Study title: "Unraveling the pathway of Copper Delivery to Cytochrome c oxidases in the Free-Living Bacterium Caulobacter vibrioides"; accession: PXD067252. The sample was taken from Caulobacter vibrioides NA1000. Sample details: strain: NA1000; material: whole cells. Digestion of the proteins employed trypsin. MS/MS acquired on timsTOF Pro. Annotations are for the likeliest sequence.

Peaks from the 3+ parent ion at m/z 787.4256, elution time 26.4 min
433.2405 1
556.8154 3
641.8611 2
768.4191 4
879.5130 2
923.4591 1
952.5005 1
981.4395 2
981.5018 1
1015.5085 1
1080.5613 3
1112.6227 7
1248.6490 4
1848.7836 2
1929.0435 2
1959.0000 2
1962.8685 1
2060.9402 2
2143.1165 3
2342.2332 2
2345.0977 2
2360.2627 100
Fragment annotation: 433.2405 -> b8++, 556.8154 -> y10++, 768.4191 -> b7+, 923.4591 -> b17++, 952.5005 -> b9+, 1080.5613 -> b10+, 1112.6227 -> y10+, 1248.6490 -> b12+, 1929.0435 -> y19+, 1959.0000 -> b18+, 2143.1165 -> b20+, 2360.2627 -> parent+
Sequence: FQRPAPAPSQPAPHPEHLAIAK (90%)
Modifications: none
Calculated mass: 2359.2549 Da
Explained intensity: 88%
Cleavages seen: 9 of 21
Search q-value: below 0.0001
From protein: Bactofilin A BacA (bacA, A0A0H3C8L7)
Location: 137-158
Measured neutral mass: 2359.255 Da
Order not fixed by the main ion series: F1-R3, P4-A7, P11-A12, P13-H17, A19-I20, A21-K22